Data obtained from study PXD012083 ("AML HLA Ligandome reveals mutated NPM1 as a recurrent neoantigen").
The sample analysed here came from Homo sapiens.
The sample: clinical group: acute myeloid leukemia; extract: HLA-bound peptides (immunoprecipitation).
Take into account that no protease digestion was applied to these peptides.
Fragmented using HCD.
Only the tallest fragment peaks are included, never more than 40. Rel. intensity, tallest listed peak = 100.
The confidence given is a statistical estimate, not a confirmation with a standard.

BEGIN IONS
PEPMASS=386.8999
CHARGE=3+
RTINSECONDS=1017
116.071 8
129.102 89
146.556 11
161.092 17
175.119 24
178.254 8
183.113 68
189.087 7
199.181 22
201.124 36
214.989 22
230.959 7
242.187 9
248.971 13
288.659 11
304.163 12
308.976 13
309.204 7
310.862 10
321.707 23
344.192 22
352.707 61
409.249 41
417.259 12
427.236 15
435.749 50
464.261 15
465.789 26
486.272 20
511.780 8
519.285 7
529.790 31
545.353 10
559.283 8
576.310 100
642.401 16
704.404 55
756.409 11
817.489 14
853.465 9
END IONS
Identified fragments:
175.119: y_1 +R
304.163: y_2 +E
519.285: y_4 +SK
576.310: y_5 +G
288.659: y_5^2+
704.404: y_6 +K
352.707: y_6^2+
817.489: y_7 +L
409.249: y_7^2+
465.789: y_8^2+ +I
310.862: y_8^3+
559.283: y_5-17
344.192: y_6-17^2+
201.124: a_2
242.187: internal LK
Candidate peptides: {"EVILKGSKER": "almost certain"}
Mods: none
Backbone bonds with an ion: 7 of 9
From protein: Kinesin-like protein KIF24 (KIF24, Q5T7B8)
Observed mass: 1157.678 Da